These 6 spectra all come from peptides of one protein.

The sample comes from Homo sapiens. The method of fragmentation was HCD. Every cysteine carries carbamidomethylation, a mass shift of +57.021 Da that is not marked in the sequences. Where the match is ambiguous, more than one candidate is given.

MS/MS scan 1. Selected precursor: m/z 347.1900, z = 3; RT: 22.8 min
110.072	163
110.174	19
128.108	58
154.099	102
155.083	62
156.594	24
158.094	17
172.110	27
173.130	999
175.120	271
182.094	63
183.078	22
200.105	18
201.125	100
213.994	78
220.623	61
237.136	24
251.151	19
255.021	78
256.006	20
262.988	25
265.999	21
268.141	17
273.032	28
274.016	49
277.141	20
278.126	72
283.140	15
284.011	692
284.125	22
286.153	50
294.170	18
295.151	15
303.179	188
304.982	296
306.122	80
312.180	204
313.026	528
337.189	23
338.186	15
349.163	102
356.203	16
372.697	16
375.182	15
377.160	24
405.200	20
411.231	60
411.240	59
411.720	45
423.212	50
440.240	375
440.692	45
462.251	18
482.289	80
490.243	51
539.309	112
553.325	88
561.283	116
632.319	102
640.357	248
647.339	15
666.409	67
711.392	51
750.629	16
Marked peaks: 175.12 y1 +R | 303.18 y2 +Q | 440.24 y3 +H | 220.62 y3²⁺ | 539.31 y4 +V | 640.36 y5 +T | 711.39 y6 +A | 356.20 y6²⁺ | 201.13 b2 +SL | 158.09 y1-NH3 | 286.15 y2-NH3 | 423.21 y3-NH3 | 411.72 y7-NH3²⁺ | 173.13 a2 | 172.11 internal QA-CO | 200.11 internal QA | 237.14 internal VH | 338.19 internal TVH | 110.07 imm H
Proposed peptide: SLQATVHQR
Est. probability: 0.90

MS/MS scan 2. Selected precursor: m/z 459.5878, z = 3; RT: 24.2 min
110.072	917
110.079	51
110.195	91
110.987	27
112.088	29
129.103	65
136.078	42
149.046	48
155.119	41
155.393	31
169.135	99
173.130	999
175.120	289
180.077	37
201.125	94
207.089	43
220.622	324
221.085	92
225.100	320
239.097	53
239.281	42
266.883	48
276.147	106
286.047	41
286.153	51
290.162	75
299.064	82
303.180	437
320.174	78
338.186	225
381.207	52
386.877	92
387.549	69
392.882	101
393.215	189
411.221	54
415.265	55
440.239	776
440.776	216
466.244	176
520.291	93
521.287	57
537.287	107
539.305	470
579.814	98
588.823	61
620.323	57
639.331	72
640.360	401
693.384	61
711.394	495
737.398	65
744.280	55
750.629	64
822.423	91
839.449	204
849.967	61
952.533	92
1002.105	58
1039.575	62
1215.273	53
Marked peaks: 175.12 y1 +R | 303.18 y2 +Q | 440.24 y3 +H | 220.62 y3²⁺ | 539.31 y4 +V | 640.36 y5 +T | 711.39 y6 +A | 839.45 y7 +Q | 952.53 y8 +L | 1039.58 y9 +S | 520.29 y9²⁺ | 588.82 y10²⁺ +H | 392.88 y10³⁺ | 201.13 b2 +TV | 338.19 b3 +H | 737.40 b7 | 286.15 y2-NH3 | 693.38 y6-H2O | 822.42 y7-NH3 | 411.22 y7-H2O²⁺ | 579.81 y10-H2O²⁺ | 320.17 b3-H2O | 173.13 a2 | 207.09 internal HS-H2O | 225.10 internal HS | 466.24 internal HSLQ | 110.07 imm H | 112.09 imm R-NH3
Proposed peptide: TVHSLQATVHQR
Est. probability: 0.99

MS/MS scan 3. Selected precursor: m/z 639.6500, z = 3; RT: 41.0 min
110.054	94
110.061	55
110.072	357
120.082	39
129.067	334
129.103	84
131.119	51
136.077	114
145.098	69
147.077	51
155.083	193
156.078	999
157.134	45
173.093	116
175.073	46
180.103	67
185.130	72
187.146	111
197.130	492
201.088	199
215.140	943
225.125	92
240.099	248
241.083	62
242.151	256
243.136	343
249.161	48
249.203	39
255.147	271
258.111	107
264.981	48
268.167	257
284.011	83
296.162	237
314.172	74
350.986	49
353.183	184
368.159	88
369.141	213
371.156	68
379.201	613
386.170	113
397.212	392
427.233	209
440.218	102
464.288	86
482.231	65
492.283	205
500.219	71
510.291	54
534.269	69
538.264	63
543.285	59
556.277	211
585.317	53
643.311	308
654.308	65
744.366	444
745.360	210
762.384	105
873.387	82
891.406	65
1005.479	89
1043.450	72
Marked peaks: 156.08 y1 +H | 255.15 y2 +V | 427.23 y4 +AT | 556.28 y5 +E | 643.31 y6 +S | 744.37 y7 +T | 243.14 b2 +EI | 314.17 b3 +A | 538.26 y5-H2O | 873.39 y8-H2O | 225.13 b2-H2O | 296.16 b3-H2O | 397.21 b4-H2O | 510.29 b5-H2O | 215.14 a2 | 145.10 internal AT-CO | 155.08 internal AT-H2O | 157.13 internal IA-CO | 173.09 internal AT | 185.13 internal IA | 201.09 internal EA | 240.10 internal QE-H2O | 242.15 internal LQ | 258.11 internal QE | 368.16 internal QEQ-H2O | 386.17 internal QEQ | 110.07 imm H
Proposed peptide: EIATLQEQLM(+15.99)TSEATVH
Est. probability: 0.99

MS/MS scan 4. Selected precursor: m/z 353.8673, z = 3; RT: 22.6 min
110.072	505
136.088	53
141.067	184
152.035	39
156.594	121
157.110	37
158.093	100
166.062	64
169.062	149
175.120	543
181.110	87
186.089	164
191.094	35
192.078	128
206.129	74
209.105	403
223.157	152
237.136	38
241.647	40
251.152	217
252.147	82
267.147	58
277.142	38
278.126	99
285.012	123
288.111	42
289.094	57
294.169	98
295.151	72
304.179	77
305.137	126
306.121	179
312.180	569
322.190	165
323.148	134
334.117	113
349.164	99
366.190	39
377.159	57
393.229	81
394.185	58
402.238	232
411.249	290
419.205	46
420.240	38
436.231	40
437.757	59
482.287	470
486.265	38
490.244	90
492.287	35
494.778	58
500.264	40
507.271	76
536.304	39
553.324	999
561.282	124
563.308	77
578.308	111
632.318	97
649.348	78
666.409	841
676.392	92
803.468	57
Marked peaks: 175.12 y1 +R | 312.18 y2 +H | 156.59 y2²⁺ | 411.25 y3 +V | 206.13 y3²⁺ | 482.29 y4 +A | 241.65 y4²⁺ | 553.32 y5 +A | 666.41 y6 +L | 803.47 y7 +H | 402.24 y7²⁺ | 437.76 y8²⁺ +A | 494.78 y9²⁺ +N | 186.09 b2 +AN | 394.19 b4 +AH | 507.27 b5 +L | 578.31 b6 +A | 649.35 b7 +A | 157.11 y1-H2O | 294.17 y2-H2O | 295.15 y2-NH3 | 486.27 y9-NH3²⁺ | 169.06 b2-NH3 | 377.16 b4-NH3 | 490.24 b5-NH3 | 561.28 b6-NH3 | 632.32 b7-NH3 | 158.09 a2 | 366.19 a4 | 181.11 internal AH-CO | 209.11 internal AH | 223.16 internal HL-CO | 237.14 internal VH | 251.15 internal HL | 322.19 internal AHL | 323.15 internal NAH | 393.23 internal AHLA | 436.23 internal NAHL | 110.07 imm H
Proposed peptide: ANAHLAAVHR
Est. probability: 0.99

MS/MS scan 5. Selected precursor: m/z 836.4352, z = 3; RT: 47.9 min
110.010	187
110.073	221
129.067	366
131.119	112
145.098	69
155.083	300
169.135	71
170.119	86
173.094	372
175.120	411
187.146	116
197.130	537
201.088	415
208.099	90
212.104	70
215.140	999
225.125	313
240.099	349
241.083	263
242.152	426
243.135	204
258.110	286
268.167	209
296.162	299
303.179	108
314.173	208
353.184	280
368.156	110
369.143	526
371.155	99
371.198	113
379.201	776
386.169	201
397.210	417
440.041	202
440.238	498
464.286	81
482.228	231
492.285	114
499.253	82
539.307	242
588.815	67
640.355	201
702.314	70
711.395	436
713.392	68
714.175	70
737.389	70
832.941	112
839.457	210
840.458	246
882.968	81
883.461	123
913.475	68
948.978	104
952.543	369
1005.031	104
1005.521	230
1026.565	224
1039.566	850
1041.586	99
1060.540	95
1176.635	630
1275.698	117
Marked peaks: 175.12 y1 +R | 303.18 y2 +Q | 440.24 y3 +H | 539.31 y4 +V | 640.36 y5 +T | 711.40 y6 +A | 839.46 y7 +Q | 952.54 y8 +L | 1039.57 y9 +S | 1176.64 y10 +H | 588.82 y10²⁺ | 1275.70 y11 +V | 882.97 y16²⁺ | 1005.03 y18²⁺ +LM | 242.15 b2 +LQ | 371.20 b3 +E | 499.25 b4 +Q | 1060.54 y19-NH3²⁺ | 225.13 b2-NH3 | 353.18 b3-H2O | 482.23 b4-NH3 | 368.16 internal QEQ-H2O | 386.17 internal QEQ | 110.07 imm H
Proposed peptide: LQEQLMTSEATVHSLQATVHQR
Est. probability: 0.99

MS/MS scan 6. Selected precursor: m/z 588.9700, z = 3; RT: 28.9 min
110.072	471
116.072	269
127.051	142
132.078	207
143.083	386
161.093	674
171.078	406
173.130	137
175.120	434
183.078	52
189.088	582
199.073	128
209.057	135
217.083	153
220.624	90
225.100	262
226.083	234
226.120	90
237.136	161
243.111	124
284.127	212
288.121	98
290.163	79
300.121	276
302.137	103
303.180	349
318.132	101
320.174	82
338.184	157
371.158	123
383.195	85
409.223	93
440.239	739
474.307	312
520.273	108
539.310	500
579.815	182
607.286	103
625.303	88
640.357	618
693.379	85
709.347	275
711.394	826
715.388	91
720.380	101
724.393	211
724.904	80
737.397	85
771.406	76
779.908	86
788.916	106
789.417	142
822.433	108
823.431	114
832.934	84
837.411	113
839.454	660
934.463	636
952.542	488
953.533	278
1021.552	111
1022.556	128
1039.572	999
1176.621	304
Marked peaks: 175.12 y1 +R | 303.18 y2 +Q | 440.24 y3 +H | 220.62 y3²⁺ | 539.31 y4 +V | 640.36 y5 +T | 711.39 y6 +A | 839.45 y7 +Q | 952.54 y8 +L | 1039.57 y9 +S | 1176.62 y10 +H | 724.39 y13²⁺ +ATV | 788.92 y14²⁺ +E | 189.09 b2 +TS | 318.13 b3 +E | 693.38 y6-H2O | 822.43 y7-NH3 | 1021.55 y9-H2O | 579.82 y10-H2O²⁺ | 715.39 y13-H2O²⁺ | 779.91 y14-H2O²⁺ | 823.43 y15-H2O²⁺ | 171.08 b2-H2O | 300.12 b3-H2O | 371.16 b4-H2O | 161.09 a2 | 199.07 internal SE-H2O | 217.08 internal SE | 225.10 internal HS | 237.14 internal VH | 284.13 internal EAT-H2O | 288.12 internal SEA | 302.14 internal EAT | 320.17 internal TVH-H2O | 338.18 internal TVH | 409.22 internal ATVH | 110.07 imm H | 789.42 y14²⁺ 13C | 1022.56 y9-H2O 13C
Proposed peptide: TSEATVHSLQATVHQR
Est. probability: 0.90

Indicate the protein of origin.
Vimentin-type intermediate filament-associated coiled-coil protein (VMAC, Q2NL98).

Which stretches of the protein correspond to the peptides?
ANAHLAAVHR (12-21), EIATLQEQLMTSEATVH (65-81), LQEQLMTSEATVHSLQATVHQR (69-90), TSEATVHSLQATVHQR (75-90), TVHSLQATVHQR (79-90), SLQATVHQR (82-90).

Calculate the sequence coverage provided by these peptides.
36 of 169 residues; coverage 21%.